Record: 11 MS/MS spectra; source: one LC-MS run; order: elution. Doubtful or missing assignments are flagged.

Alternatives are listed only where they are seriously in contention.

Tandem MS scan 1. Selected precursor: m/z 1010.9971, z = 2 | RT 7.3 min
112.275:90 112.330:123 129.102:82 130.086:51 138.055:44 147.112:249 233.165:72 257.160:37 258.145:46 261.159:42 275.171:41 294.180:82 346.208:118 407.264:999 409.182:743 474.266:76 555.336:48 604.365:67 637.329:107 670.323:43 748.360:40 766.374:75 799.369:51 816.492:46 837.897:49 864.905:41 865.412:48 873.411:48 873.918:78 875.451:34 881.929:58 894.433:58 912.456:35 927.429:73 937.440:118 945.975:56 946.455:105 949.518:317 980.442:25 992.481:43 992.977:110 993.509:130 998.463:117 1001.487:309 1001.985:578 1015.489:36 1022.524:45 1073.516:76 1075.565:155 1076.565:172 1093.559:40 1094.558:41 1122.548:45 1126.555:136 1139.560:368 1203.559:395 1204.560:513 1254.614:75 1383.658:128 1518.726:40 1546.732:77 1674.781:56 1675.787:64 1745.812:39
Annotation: 147.11 y1 +K | 275.17 y2 +Q | 346.21 y3 +A | 474.27 y4 +Q | 637.33 y5 +Y | 766.37 y6 +E | 894.43 y7 +Q | 1022.52 y8 +K | 1093.56 y9 +A | 945.98 y15^2 | 670.32 b5 | 799.37 b6 +E | 927.43 b7 +Q | 998.46 b8 +A | 1126.56 b9 +K | 1254.61 b10 +Q | 1383.66 b11 +E | 1546.73 b12 +Y | 1674.78 b13 +Q | 837.90 b13^2 | 1745.81 b14 +A | 873.41 b14^2 | 937.44 b15^2 +Q | 129.10 y1-18 | 130.09 y1-17 | 257.16 y2-18 | 258.15 y2-17 | 748.36 y6-18 | 980.44 b8-18 | 864.91 b14-17^2 | 1518.73 a12 | 1001.49 parent-18^2 | 1001.99 parent-17^2 | 865.41 b14-17^2+i | 873.92 b14^2+i | 1094.56 y9+i | 1675.79 b13+i
Leading candidate: EQQQREQAKQEYQAQK isolated at M+1
How sure: 0.99
Mods: none
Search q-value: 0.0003

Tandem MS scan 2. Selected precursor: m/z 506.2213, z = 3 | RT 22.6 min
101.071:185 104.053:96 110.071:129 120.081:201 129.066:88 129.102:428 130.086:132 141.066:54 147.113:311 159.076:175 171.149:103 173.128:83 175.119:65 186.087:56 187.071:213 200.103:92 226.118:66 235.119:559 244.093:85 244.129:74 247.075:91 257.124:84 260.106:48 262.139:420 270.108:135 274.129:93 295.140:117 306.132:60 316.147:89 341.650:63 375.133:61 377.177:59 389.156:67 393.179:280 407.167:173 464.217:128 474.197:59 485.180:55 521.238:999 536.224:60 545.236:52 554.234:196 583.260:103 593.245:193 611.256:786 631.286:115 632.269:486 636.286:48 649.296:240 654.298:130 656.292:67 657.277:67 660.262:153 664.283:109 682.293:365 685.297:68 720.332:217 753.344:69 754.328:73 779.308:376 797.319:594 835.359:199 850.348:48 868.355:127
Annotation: 147.11 y1 +K | 262.14 y2 +N[Deamidated] | 393.18 y3 +M | 464.22 y4 +A | 521.24 y5 +G | 649.30 y6 +Q | 720.33 y7 +A | 835.36 y8 +D | 235.12 b2 +HP | 407.17 b4 +GD | 554.23 b5 +F | 611.26 b6 +G | 306.13 b6^2 | 682.29 b7 +A | 341.65 b7^2 | 797.32 b8 +D | 868.36 b9 +A | 129.10 y1-18 | 130.09 y1-17 | 244.13 y2-18 | 632.27 y6-17 | 274.13 b3-18 | 389.16 b4-18 | 536.22 b5-18 | 593.25 b6-18 | 664.28 b7-18 | 779.31 b8-18 | 850.35 b9-18 | 583.26 a6 | 654.30 a7 | 129.07 internal GA | 159.08 internal AD-28 | 186.09 internal QG | 187.07 internal AD | 200.10 internal AQ | 244.09 internal GAD | 247.08 internal MN[Deamidated] | 257.12 internal AQG | 260.11 internal GAM | 270.11 internal PGD | 375.13 internal GAMN[Deamidated] | 474.20 internal PGDFG | 545.24 internal PGDFGA | 101.07 immonium Q | 104.05 immonium M | 110.07 immonium H | 120.08 immonium F
Leading candidate: HPGDFGADAQGAMN[Deamidated]K
How sure: 0.99
Mods: deamidation on N14
Precursor error: +0.5 ppm
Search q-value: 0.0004

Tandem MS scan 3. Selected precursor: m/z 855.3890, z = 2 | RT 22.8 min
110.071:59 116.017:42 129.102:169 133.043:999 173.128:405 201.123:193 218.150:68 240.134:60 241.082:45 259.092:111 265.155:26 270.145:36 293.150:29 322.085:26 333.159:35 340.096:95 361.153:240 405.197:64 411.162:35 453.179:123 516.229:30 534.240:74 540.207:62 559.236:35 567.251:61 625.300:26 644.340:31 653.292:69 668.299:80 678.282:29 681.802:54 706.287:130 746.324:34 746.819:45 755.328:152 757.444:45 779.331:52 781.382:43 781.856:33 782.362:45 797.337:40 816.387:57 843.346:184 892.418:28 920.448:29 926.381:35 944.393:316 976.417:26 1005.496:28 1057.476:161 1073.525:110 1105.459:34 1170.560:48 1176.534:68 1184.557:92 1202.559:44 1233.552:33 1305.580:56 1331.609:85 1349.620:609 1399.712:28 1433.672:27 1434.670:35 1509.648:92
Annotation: -
Leading candidate: no peptide assigned

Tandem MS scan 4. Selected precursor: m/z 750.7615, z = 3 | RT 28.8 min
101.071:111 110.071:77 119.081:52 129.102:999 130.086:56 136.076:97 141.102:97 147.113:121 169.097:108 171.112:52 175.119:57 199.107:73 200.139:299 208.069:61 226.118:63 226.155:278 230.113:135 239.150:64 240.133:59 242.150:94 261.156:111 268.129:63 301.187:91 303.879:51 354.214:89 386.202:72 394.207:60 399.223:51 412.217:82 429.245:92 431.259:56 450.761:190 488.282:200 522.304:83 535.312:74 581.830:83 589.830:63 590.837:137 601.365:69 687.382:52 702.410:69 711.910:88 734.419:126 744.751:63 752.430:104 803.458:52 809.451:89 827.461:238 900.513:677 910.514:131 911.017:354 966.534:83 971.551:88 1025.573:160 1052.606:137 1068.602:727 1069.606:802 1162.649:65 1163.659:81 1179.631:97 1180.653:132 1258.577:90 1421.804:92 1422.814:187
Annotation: 147.11 y1 +K | 261.16 y2 +N | 431.26 y4 +GL | 488.28 y5 +G | 601.37 y6 +I | 702.41 y7 +T | 803.46 y8 +T | 900.51 y9 +P | 450.76 y9^2 | 971.55 y10 +A | 1068.60 y11 +P | 1421.80 y14 +PKQ | 910.51 y18^2 | 200.14 b2 +AK | 301.19 b3 +T | 429.25 b4 +Q | 827.46 b8 | 1052.61 b10 +PK | 590.84 b11^2 +Q | 129.10 y1-18 | 130.09 y1-17 | 1179.63 y12-17 | 589.83 y12-18^2 | 412.22 b4-17 | 809.45 b8-18 | 1162.65 b11-18 | 581.83 b11-18^2 | 141.10 internal PA-28 | 169.10 internal PA | 171.11 internal IG | 199.11 internal PT | 226.12 internal QP | 226.16 internal PK | 230.11 internal TQ | 354.21 internal PKQ | 394.21 internal QPAP | 399.22 internal PTSL | 522.30 internal PKQPA | 101.07 immonium Q | 911.02 y18^2+i | 1069.61 y11+i | 1163.66 b11-18+i | 1422.81 y14+i
Leading candidate: AKTQPTSLPKQPAPTTIGGLNK isolated at M+2
How sure: 0.99
Mods: none
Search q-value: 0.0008

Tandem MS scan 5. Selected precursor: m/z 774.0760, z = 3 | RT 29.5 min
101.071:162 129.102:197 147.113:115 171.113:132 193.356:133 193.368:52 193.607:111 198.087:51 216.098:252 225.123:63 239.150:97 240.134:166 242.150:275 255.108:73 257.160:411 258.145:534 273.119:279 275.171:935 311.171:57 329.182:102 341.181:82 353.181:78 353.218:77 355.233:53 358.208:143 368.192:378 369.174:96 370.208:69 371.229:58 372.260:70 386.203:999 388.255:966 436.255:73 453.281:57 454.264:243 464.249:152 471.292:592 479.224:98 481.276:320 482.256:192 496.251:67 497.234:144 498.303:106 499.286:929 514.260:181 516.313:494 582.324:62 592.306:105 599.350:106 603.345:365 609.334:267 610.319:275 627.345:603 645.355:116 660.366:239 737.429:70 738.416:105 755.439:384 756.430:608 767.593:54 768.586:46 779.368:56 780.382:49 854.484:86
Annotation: 147.11 y1 +K | 372.26 y3 +PK | 854.48 b8 | 129.10 y1-18 | 355.23 y3-17 | 101.07 immonium Q
Leading candidate: VVNRANTVQEATFQM[Oxidation]ELPKK isolated at M+1
How sure: 0.30
Runners-up: VASIQPGGFLTNIAGTSDKWEK isolated at M+1 (0.15)
The fragments do not clearly separate these candidates.

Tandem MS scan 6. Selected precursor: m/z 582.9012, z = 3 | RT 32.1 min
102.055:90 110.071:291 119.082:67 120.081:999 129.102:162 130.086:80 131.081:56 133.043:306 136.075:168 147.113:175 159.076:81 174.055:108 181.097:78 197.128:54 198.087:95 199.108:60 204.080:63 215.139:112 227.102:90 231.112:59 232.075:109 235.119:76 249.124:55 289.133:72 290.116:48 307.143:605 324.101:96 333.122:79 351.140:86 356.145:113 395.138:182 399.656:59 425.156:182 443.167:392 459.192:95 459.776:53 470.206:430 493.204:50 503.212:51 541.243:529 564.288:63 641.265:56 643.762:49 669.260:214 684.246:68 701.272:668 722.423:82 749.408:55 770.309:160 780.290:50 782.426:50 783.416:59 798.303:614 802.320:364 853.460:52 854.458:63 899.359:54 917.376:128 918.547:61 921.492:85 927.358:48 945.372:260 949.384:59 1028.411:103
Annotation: 147.11 y1 +K | 307.14 y2 +C[Carbamidomethyl] | 470.21 y3 +Y | 541.24 y4 +A | 701.27 y5 +C[Carbamidomethyl] | 351.14 y5^2 | 802.32 y6 +T | 949.38 y7 +F | 443.17 b3 +SW[Dioxidation]H | 669.26 b5 +PE | 798.30 b6 +E | 399.66 b6^2 | 945.37 b7 +F | 129.10 y1-18 | 130.09 y1-17 | 289.13 y2-18 | 290.12 y2-17 | 684.25 y5-17 | 643.76 y10-18^2 | 425.16 b3-18 | 780.29 b6-18 | 927.36 b7-18 | 1028.41 b8-18 | 641.27 a5 | 770.31 a6 | 917.38 a7 | 199.11 internal PE-28 | 204.08 internal C[Carbamidomethyl]A-28 | 227.10 internal PE | 231.11 internal FT-18 | 232.08 internal C[Carbamidomethyl]A | 235.12 internal HP | 249.12 internal FT | 324.10 internal YC[Carbamidomethyl] | 333.12 internal TC[Carbamidomethyl]A | 356.15 internal PEE | 395.14 internal C[Carbamidomethyl]AY | 493.20 internal HPEE | 503.21 internal PEEF | 102.06 immonium E | 110.07 immonium H | 120.08 immonium F | 133.04 immonium C(cam) | 136.08 immonium Y
Leading candidate: SW[Dioxidation]HPEEFTC[Carbamidomethyl]AYC[Carbamidomethyl]K
How sure: 0.85
Mods: dioxidation on W2, carbamidomethylation on C9 and carbamidomethylation on C12
Precursor error: +0.2 ppm
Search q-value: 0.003

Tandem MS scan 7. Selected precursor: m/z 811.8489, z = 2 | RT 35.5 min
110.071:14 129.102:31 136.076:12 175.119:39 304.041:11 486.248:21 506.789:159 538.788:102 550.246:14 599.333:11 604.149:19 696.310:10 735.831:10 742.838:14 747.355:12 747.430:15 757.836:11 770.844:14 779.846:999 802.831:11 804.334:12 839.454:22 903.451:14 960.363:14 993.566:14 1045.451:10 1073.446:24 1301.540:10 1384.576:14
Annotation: 175.12 y1 +R | 550.25 y4 +PMM[Oxidation] | 538.79 y9^2 | 304.04 b2 +C[Pyro-carbamidomethyl]C[Carbamidomethyl] | 604.15 b5 +QDG | 960.36 b8 +VTR | 1073.45 b9 +L | 1301.54 b11 +PM | 486.25 y4-64 | 599.33 y5-64 | 903.45 y7-17 | 506.79 y9-64^2 | 1384.58 b12-64 | 1045.45 a9 | 779.85 parent-64^2
Leading candidate: C[Pyro-carbamidomethyl]C[Carbamidomethyl]QDGVTRLPMM[Oxidation]R
How sure: 0.80
Runners-up: C[Pyro-carbamidomethyl]C[Carbamidomethyl]QDGVTRLPM[Oxidation]MR (0.05)
Localization is not certain.

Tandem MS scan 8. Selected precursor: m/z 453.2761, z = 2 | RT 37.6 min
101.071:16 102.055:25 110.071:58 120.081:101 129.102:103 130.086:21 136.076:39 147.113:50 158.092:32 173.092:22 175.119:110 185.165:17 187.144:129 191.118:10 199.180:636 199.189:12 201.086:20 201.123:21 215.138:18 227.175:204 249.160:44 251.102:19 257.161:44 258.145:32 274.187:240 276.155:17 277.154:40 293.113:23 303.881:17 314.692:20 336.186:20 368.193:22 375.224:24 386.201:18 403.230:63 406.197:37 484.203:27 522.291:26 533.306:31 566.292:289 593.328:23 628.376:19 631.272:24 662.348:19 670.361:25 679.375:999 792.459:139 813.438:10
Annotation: 147.11 y1 +K | 566.29 y4 +W[Trp->Kynurenin]TQ | 679.38 y5 +L | 792.46 y6 +L | 227.18 b2 +LL | 129.10 y1-18 | 130.09 y1-17 | 257.16 y2-18 | 258.15 y2-17 | 662.35 y5-17 | 199.18 a2 | 101.07 immonium Q
Leading candidate: LLLW[Trp->Kynurenin]TQK
How sure: 0.80
Runners-up: LIEKFQK (0.05)
The fragments do not clearly separate these candidates.

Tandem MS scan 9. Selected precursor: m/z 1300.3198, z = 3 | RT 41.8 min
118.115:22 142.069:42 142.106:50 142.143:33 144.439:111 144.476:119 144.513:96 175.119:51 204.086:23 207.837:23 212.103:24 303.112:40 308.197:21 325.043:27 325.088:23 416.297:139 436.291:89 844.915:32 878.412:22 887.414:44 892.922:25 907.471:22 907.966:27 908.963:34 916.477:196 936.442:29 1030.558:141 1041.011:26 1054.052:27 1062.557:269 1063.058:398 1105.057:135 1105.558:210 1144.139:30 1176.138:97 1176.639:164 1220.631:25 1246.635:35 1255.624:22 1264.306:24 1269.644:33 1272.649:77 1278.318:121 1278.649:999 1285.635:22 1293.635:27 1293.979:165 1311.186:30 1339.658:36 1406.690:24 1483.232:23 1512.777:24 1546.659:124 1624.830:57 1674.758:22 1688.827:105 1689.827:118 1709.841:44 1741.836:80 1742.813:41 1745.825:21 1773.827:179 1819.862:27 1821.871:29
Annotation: 175.12 y1 +R | 416.30 y3 +KL | 1220.63 y10 | 1406.69 y12 +GE | 1688.83 y15 +PNA | 844.92 y15^2 | 908.96 y16^2 +K | 1062.56 y19^2 +PPI | 1176.14 y21^2 +KV | 303.11 b3 +AC[Carbamidomethyl]A | 1546.66 b14 | 1674.76 b15 +K | 1773.83 b16 +V | 887.41 b16^2 | 1041.01 b19^2 +PPI | 1105.06 b20^2 +K | 1624.83 y15-64 | 1030.56 y19-64^2 | 1054.05 y19-17^2 | 1144.14 y21-64^2 | 878.41 b16-18^2 | 1745.83 a16 | 1278.32 parent-64^3 | 1293.64 parent-18^3 | 1293.98 parent-17^3 | 308.20 internal PPI | 436.29 internal PPIK | 1063.06 y19^2+i | 1105.56 b20^2+i | 1176.64 y21^2+i | 1278.65 parent-64^3+i | 1689.83 y15+i
Leading candidate: AC[Carbamidomethyl]ALSIEESC[Carbamidomethyl]RPGDKVPPIKPNAGEESVM[Oxidation]NLDKLR isolated at M+2
How sure: 0.90
Mods: carbamidomethylation on C2, carbamidomethylation on C10 and oxidation on M29
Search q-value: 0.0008

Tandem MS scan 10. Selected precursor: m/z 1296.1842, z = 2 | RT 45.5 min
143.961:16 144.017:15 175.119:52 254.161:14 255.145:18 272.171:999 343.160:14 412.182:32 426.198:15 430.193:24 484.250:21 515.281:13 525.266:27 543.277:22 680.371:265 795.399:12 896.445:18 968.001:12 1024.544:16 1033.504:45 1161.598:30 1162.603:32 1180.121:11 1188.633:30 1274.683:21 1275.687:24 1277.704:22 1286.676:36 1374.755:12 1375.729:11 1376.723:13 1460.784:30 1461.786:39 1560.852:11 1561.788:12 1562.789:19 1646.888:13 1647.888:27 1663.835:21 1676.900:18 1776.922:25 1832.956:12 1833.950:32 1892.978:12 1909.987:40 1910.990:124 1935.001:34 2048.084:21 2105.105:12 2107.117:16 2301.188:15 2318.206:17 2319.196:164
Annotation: 175.12 y1 +R | 272.17 y2 +P | 484.25 y4 +PD | 680.37 y6 +PV | 795.40 y7 +D | 896.45 y8 +T | 1033.50 y9 +H | 1161.60 y10 +K | 1274.68 y11 +I | 1460.78 y13 +SV | 1646.89 y15 +SV | 1832.96 y17 +GE | 343.16 b3 +VDQ | 430.19 b4 +S | 543.28 b5 +I | 1909.99 b18 | 254.16 y2-18 | 255.15 y2-17 | 412.18 b4-18 | 525.27 b5-18 | 515.28 a5 | 1286.68 parent-17^2 | 1162.60 y10+i | 1275.69 y11+i | 1461.79 y13+i | 1647.89 y15+i | 1833.95 y17+i | 1910.99 b18+i
Leading candidate: VDQSILTGESVSVIKHTDPVPDPR isolated at M+2
How sure: 0.99
Mods: none
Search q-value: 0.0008

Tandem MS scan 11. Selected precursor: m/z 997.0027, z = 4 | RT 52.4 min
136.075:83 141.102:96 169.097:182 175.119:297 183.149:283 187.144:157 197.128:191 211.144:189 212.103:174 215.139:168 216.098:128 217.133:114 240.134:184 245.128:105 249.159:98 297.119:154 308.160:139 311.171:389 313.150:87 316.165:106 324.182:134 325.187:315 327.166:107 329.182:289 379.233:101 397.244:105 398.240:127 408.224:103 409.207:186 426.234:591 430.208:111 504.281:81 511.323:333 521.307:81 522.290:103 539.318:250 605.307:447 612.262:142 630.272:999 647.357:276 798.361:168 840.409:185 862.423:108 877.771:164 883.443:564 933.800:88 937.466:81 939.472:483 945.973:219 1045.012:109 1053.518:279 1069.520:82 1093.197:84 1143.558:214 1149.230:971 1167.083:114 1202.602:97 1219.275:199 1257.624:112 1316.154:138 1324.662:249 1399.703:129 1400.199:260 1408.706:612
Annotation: 175.12 y1 +R | 647.36 y5 | 324.18 y5^2 | 605.31 y9^2 | 945.97 y15^2 | 1053.52 y17^2 +NT | 1167.08 y19^2 +NI | 1202.60 y20^2 +A | 1324.66 y22^2 +PF | 883.44 y22^3 | 1408.71 y24^2 +PA | 939.47 y24^3 | 1069.52 y28^3 | 1093.20 y29^3 +A | 1149.23 y31^3 +PA | 1219.28 y33^3 +PL | 215.14 b2 +IT | 329.18 b3 +N | 426.23 b4 +P | 539.32 b5 +L | 937.47 y15-17^2 | 1045.01 y17-17^2 | 1316.15 y22-17^2 | 1399.70 y24-18^2 | 1400.20 y24-17^2 | 197.13 b2-18 | 311.17 b3-18 | 408.22 b4-18 | 409.21 b4-17 | 521.31 b5-18 | 522.29 b5-17 | 187.14 a2 | 398.24 a4 | 511.32 a5 | 141.10 internal PA-28 | 169.10 internal PA | 183.15 internal PL-28 | 211.14 internal PL | 212.10 internal NP | 216.10 internal TN | 217.13 internal PF-28 | 240.13 internal PAA | 245.13 internal PF | 313.15 internal TNP | 316.17 internal APF | 325.19 internal NPL | 327.17 internal PAAS | 379.23 internal PLPA | 430.21 internal PFAN | 136.08 immonium Y
Leading candidate: ITNPLPAASSTDPAPFANINTPVLQEDYRQDSQTRR isolated at M+1
How sure: 0.90
Mods: none
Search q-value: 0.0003

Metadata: The sample was taken from Homo sapiens. Recorded for this sample: material: right atrium biopsy; clinical group: mitral valve regurgitation; fraction: 2. The proteins were cleaved with trypsin. The mass spectrometer used was Q Exactive, with HCD as the fragmentation method.